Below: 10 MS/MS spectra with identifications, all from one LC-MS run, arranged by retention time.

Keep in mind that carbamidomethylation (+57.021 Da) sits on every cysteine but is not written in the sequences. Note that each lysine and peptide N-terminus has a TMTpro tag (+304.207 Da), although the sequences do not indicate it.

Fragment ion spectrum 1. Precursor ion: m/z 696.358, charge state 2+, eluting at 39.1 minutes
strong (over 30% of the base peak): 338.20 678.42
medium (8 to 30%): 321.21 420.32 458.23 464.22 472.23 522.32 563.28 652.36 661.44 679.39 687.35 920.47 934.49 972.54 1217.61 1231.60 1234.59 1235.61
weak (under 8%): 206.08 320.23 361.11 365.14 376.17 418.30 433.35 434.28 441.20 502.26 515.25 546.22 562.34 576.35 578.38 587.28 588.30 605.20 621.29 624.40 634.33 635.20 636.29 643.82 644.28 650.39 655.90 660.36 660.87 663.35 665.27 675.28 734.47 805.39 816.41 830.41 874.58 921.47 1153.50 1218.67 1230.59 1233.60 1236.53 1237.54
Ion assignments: 361.11 -> y3, 365.14 -> y7²⁺, 420.32 -> b1, 441.20 -> y4-NH3, 458.23 -> y4, 576.35 -> b3, 587.28 -> y5, 663.35 -> b4, 687.35 -> prec-H2O²⁺, 734.47 -> b5, 805.39 -> b6, 816.41 -> y8, 934.49 -> b7, 972.54 -> y10, 1217.61 -> b10, 1218.67 -> b10 M+1
Top candidate: DGVSAAEPADR (99%)
Modifications: only the fixed ones | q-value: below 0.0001

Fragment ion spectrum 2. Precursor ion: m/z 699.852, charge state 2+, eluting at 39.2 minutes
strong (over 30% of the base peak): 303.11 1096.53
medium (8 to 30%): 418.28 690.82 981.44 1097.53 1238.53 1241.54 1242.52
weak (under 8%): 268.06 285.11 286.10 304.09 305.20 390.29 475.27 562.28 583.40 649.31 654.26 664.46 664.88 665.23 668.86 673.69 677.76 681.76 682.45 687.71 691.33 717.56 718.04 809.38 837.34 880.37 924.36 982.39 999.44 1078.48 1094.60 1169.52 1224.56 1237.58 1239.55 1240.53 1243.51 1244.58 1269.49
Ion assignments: 285.11 -> y2-H2O, 286.10 -> y2-NH3, 303.11 -> y2, 390.29 -> a1, 418.28 -> b1 or y3, 562.28 -> b3, 649.31 -> b4, 690.82 -> prec-H2O²⁺, 809.38 -> b5, 880.37 -> b6, 981.44 -> y9 or b7, 1078.48 -> b8-H2O, 1096.53 -> b8, 1097.53 -> b8 M+1, 1224.56 -> b9
Top candidate: IGSSCATDQR (99%)
Modifications: only the fixed ones | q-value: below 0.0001

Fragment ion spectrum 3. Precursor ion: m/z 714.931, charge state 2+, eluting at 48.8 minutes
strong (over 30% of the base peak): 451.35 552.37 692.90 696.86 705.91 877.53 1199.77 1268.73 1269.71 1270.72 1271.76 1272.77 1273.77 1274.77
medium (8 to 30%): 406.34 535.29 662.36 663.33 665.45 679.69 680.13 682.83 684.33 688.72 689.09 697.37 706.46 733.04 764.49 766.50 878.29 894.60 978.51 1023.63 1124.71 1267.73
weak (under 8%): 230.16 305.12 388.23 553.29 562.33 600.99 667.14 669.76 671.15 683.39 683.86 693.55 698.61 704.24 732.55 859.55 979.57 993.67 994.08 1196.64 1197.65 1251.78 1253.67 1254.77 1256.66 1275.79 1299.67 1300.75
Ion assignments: 406.34 -> b1, 451.35 -> y1, 535.29 -> b2, 552.37 -> y2, 553.29 -> y2 M+1, 663.33 -> b3, 665.45 -> y3, 705.91 -> prec-H2O²⁺, 764.49 -> b4, 766.50 -> y4, 859.55 -> b5-H2O, 877.53 -> b5, 894.60 -> y5, 978.51 -> b6, 979.57 -> b6 M+1, 1023.63 -> y6
Top candidate: TEQTITK (99%)
Modifications: only the fixed ones | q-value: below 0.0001

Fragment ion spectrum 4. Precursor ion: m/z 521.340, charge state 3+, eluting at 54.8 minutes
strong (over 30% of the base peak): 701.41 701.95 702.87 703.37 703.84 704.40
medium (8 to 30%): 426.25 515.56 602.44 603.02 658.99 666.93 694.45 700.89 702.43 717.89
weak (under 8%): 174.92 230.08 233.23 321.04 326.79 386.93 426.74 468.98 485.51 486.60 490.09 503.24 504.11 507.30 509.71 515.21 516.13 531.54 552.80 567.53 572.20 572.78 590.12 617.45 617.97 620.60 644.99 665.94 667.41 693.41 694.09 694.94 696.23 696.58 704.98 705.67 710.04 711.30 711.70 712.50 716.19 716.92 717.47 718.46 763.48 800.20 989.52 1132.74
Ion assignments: 426.25 -> b2²⁺, 515.56 -> prec-H2O³⁺, 531.54 -> b4²⁺, 602.44 -> b6²⁺, 658.99 -> b7²⁺, 694.45 -> b8²⁺ or y7-NH3, 1132.74 -> b5
Top candidate: NKPLAAIAR (90%)
Modifications: only the fixed ones | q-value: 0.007

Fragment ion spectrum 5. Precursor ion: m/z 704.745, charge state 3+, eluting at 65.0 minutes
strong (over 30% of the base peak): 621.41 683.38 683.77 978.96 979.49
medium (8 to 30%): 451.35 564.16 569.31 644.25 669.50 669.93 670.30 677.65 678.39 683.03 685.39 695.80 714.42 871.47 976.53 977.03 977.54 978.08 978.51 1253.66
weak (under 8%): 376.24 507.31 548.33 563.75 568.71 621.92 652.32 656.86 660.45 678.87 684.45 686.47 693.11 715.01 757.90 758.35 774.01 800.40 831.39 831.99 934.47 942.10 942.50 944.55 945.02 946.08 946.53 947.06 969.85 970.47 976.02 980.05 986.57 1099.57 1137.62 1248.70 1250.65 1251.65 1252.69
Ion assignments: 451.35 -> y1, 564.16 -> b4²⁺, 621.41 -> b5²⁺, 685.39 -> y3, 686.47 -> y3 M+1, 714.42 -> b7²⁺, 800.40 -> y4, 871.47 -> y5, 986.57 -> y6, 1099.57 -> y7
Top candidate: KLYIDADSM(+15.99)K (90%)
Modifications: oxidation on M9 | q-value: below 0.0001

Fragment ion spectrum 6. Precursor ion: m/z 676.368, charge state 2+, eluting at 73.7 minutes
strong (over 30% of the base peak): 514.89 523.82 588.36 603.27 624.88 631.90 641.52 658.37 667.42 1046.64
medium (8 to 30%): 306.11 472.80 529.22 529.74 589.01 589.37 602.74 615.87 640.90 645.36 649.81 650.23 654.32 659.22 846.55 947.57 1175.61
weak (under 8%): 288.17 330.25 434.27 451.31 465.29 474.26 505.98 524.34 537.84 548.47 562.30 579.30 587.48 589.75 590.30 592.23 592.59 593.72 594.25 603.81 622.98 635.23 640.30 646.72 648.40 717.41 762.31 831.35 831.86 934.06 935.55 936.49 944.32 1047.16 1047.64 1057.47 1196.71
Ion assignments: 288.17 -> y3-H2O, 306.11 -> y3, 434.27 -> b1, 529.22 -> b2-H2O, 635.23 -> y6, 667.42 -> prec-H2O²⁺, 717.41 -> b4, 846.55 -> b5, 947.57 -> b6, 1046.64 -> b7, 1175.61 -> b8
Top candidate: ELGIETVESA (99%)
Modifications: only the fixed ones | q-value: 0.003

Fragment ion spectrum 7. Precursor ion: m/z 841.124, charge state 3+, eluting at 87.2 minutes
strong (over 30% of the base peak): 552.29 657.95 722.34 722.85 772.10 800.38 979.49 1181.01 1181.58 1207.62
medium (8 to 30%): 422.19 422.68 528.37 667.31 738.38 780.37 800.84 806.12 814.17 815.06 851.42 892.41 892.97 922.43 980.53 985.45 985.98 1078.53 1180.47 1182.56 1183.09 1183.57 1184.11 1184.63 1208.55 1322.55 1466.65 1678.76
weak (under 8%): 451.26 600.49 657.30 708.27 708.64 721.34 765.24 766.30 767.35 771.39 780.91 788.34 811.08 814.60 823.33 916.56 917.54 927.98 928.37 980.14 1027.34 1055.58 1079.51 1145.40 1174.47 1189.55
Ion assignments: 422.19 -> b5²⁺, 451.26 -> y3, 528.37 -> b7²⁺, 552.29 -> y4, 600.49 -> b9²⁺, 657.95 -> b10²⁺, 667.31 -> y5, 721.34 -> y6-NH3, 722.34 -> b11²⁺, 738.38 -> y6, 772.10 -> b12²⁺, 800.38 -> b13²⁺, 851.42 -> y7, 892.41 -> b15²⁺, 922.43 -> y8, 927.98 -> b16²⁺, 979.49 -> y9, 985.45 -> b17²⁺, 1055.58 -> b7, 1078.53 -> y10, 1079.51 -> y10 M+1, 1181.58 -> b9-H2O, 1182.56 -> b9-H2O M+1, 1189.55 -> y11-H2O, 1207.62 -> y11, 1208.55 -> y11 M+1, 1322.55 -> y12, 1466.65 -> y14, 1678.76 -> y16
Top candidate: VRPADLVGSDEVGALADTYLR (99%)
Modifications: only the fixed ones | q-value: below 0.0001

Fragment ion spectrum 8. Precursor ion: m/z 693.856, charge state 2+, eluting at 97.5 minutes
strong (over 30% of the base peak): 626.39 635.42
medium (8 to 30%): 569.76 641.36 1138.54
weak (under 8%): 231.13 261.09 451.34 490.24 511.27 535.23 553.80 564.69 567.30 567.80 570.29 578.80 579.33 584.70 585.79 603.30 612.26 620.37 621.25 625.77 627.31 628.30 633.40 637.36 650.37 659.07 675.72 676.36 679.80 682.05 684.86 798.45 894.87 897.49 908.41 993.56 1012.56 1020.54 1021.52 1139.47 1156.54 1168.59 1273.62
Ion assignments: 231.13 -> y2, 490.24 -> y5, 633.40 -> b2-H2O, 684.86 -> prec-H2O²⁺, 897.49 -> b4, 1138.54 -> b7-H2O, 1139.47 -> b7-H2O M+1, 1156.54 -> b7
Top candidate: WCFVDGSIV (90%)
Modifications: only the fixed ones | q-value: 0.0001

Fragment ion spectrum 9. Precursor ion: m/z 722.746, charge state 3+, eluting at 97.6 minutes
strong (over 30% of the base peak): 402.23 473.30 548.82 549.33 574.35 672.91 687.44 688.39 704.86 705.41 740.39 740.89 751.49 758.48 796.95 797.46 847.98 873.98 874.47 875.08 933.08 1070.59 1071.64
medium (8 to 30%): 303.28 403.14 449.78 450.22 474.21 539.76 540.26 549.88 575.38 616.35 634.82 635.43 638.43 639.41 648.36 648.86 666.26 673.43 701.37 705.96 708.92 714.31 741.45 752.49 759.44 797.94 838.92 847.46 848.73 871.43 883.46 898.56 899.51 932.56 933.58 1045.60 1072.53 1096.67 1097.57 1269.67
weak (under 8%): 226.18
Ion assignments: 303.28 -> y2, 402.23 -> y3, 403.14 -> y3 M+1, 473.30 -> y4, 474.21 -> y4 M+1, 548.82 -> y10²⁺, 574.35 -> y5, 575.38 -> y5 M+1, 634.82 -> y12²⁺, 638.43 -> b3, 639.41 -> b3 M+1, 648.36 -> b9²⁺, 687.44 -> y6, 704.86 -> b10²⁺, 740.89 -> b11²⁺, 751.49 -> b4, 752.49 -> b4 M+1, 758.48 -> y7, 759.44 -> y7 M+1, 796.95 -> b12²⁺, 847.46 -> b13²⁺, 871.43 -> y8, 873.98 -> b14-H2O²⁺, 898.56 -> b5, 899.51 -> b5 M+1, 932.56 -> b15²⁺, 1070.59 -> b7, 1096.67 -> y10, 1097.57 -> y10 M+1
Top candidate: YAVLFGDPQLALTAVQR (99%)
Modifications: only the fixed ones | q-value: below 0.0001

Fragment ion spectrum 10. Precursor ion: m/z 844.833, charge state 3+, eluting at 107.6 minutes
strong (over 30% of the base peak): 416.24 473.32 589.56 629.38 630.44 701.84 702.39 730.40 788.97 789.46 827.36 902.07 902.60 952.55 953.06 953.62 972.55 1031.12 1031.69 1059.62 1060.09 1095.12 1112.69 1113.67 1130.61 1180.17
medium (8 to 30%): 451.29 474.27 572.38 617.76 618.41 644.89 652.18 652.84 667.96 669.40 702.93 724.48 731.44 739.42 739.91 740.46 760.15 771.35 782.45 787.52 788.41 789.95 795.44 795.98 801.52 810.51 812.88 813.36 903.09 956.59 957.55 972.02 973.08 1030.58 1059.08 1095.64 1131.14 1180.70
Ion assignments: 416.24 -> y4, 473.32 -> y5, 474.27 -> y5 M+1, 572.38 -> y6, 629.38 -> y7, 630.44 -> y7 M+1, 730.40 -> y8, 739.91 -> b13²⁺, 787.52 -> b5, 788.97 -> b14²⁺, 902.07 -> b16²⁺, 953.06 -> b17²⁺, 956.59 -> y10, 957.55 -> y10 M+1, 1030.58 -> b19²⁺, 1059.08 -> b20²⁺, 1095.12 -> b21²⁺, 1095.64 -> y12-NH3, 1112.69 -> y12, 1113.67 -> y12 M+1, 1130.61 -> b22²⁺, 1180.17 -> b23²⁺
Top candidate: QALAVGGYLGSVGVIITGVGAAVR (90%)
Modifications: only the fixed ones | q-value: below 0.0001

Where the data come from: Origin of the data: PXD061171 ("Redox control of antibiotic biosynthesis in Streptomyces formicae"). Sample origin: Streptomyces formicae. Sample conditions: material: whole-cell biomass; medium: SFM agar; time: 5 days growth. Proteins were cut into peptides with trypsin. Fragmentation: CID; instrument: Orbitrap Eclipse. Fragments were measured at unit resolution, so match them within 0.5 m/z.